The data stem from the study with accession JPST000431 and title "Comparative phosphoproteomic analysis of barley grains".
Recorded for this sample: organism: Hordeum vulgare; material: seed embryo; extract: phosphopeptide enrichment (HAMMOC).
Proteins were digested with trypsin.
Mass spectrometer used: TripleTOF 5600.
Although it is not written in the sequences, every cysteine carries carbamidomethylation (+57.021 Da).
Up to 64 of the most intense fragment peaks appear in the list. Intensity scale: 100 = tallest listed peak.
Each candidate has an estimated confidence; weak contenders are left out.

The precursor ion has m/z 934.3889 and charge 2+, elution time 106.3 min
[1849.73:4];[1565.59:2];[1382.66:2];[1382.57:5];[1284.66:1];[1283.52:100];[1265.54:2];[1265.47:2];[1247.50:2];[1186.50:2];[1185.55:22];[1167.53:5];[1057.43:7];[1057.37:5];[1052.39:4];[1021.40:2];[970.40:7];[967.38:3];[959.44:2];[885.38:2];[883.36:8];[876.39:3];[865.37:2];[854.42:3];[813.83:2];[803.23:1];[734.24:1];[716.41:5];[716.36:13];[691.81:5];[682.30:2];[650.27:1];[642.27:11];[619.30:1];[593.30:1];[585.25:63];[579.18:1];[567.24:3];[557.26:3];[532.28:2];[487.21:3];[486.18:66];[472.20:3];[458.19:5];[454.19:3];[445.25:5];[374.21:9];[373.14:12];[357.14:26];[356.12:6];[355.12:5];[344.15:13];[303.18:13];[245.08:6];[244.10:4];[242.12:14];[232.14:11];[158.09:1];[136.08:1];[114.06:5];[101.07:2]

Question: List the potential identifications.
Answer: (ac)-AQDEVPESSS(ph)PSSAAAGR, probability 0.98

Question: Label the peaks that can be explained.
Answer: 101.07: imm Q; 114.06: b(1)+; 158.09: y(1)-NH3+; 232.14: y(2)+; 242.12: b(2)+; 303.18: y(3)+; 357.14: b(3)+; 373.14: int QDE; 374.21: y(4)+; 445.25: y(5)+; 458.19: a(4)+; 472.20: int QDEV; 486.18: b(4)+; 532.28: y(6)+; 557.26: a(5)+; 567.24: b(5)-H2O+; 585.25: b(5)+; 619.30: y(7)+; 642.27: y(13)++; 682.30: b(6)+; 691.81: y(14)++; 716.36: y(8)+; 813.83: y(16)++; 865.37: y(9)-H2O+; 883.36: y(9)+; 959.44: y(11)-H3PO4+; 967.38: b(9)-H2O+; 970.40: y(10)+; 1057.43: y(11)+; 1185.55: y(13)-H3PO4+; 1265.54: y(13)-H2O+; 1283.52: y(13)+; 1382.57: y(14)+; 1565.59: b(15)+

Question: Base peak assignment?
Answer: The m/z 1283.52 peak is y(13)+, meaning the last 13 residues (PESSSPSSAAAGR), charge 1+.

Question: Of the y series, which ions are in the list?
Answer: y2, y3, y4, y5, y6, y7, y8, y9, y10, y11, y13, y14 and y16.

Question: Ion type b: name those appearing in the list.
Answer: b1, b2, b3, b4, b5, b6 and b15.